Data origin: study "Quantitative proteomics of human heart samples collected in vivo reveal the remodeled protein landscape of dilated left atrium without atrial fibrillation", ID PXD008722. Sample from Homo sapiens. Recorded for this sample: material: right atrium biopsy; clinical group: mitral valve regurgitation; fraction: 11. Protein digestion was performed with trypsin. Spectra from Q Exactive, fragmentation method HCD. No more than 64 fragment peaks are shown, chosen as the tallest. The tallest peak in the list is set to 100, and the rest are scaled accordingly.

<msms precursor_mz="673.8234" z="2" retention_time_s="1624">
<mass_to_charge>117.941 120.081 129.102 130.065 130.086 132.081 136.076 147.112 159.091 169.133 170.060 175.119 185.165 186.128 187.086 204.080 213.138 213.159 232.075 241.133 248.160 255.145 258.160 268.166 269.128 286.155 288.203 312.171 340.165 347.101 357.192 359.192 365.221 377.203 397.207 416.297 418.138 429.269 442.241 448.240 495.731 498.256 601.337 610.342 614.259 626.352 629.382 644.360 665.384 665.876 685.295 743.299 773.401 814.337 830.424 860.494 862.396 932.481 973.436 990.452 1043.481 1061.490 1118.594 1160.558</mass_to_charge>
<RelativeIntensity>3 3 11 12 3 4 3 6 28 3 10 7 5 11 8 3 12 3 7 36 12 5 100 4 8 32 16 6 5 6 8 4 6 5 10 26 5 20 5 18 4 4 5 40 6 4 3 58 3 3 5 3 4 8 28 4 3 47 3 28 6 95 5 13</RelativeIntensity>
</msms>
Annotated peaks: 147.112 = y1 +K; 248.160 = y2 +T; 377.203 = y3 +E; 448.240 = y4 +A; 644.360 = y6 +PV; 773.401 = y7 +E; 830.424 = y8 +G; 990.452 = y9 +C(cam); 495.731 = y9++; 1061.490 = y10 +A; 1160.558 = y11 +V; 286.155 = b2 +WV; 357.192 = b3 +A; 129.102 = y1-H2O; 130.086 = y1-NH3; 359.192 = y3-H2O; 626.352 = y6-H2O; 973.436 = y9-NH3; 1043.481 = y10-H2O; 258.160 = a2; 204.080 = int. AC(cam)-CO; 232.075 = int. AC(cam); 268.166 = int. PVA; 347.101 = int. C(cam)GE; 397.207 = int. EPVA; 418.138 = int. AC(cam)GE; 498.256 = int. PVAET; 159.091 = immonium W
Call: WVAC(cam)GEPVAETK (99%)
Modified residues: carbamidomethylation on C4
Elemental formula: C59H91N15O19S
Explained intensity: 59%
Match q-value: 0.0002
Source protein: Titin (TTN, Q8WZ42)
Position in protein: 14561-14572
Organism: Homo sapiens
Observed mass: 1345.632 Da
Stretches of unproven order: P7-V8